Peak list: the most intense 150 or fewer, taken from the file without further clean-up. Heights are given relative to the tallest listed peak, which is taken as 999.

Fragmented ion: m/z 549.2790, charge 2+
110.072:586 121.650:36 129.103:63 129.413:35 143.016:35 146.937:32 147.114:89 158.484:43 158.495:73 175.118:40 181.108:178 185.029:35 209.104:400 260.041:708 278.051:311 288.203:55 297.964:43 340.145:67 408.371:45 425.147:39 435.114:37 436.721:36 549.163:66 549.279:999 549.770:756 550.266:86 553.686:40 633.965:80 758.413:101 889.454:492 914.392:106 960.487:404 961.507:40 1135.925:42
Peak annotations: 175.118 is y1; 288.203 is y2; 758.413 is y6; 889.454 is y7; 960.487 is y8; 209.104 is b2; 340.145 is b3; 436.721 is y7-NH3++; 181.108 is a2; 549.279 is precursor++; 110.072 is imm H
Top hit: HAMLNNELR 99%
Modified residues: none; Chemical formula: C45H76N16O14S; Calculated monoisotopic mass: 1096.5448 Da; Backbone bonds with an ion: 5 of 8; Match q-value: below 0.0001; Precursor neutral mass: 1096.543 Da; Residues the ladder does not order: L4-E7

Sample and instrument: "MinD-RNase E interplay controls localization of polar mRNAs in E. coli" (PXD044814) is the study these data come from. The biological source of the sample is Escherichia coli. Sample details: strain: chi1488 (minicell-producing); material: minicells (cell poles); extract: anti-GFP pull-down of MS2-GFP-bound RNA, on-bead tryptic digest. Digested with trypsin. Which instrument? Q Exactive Plus. Processing: isotope clusters collapsed and converted to charge 1; other peaks left as measured.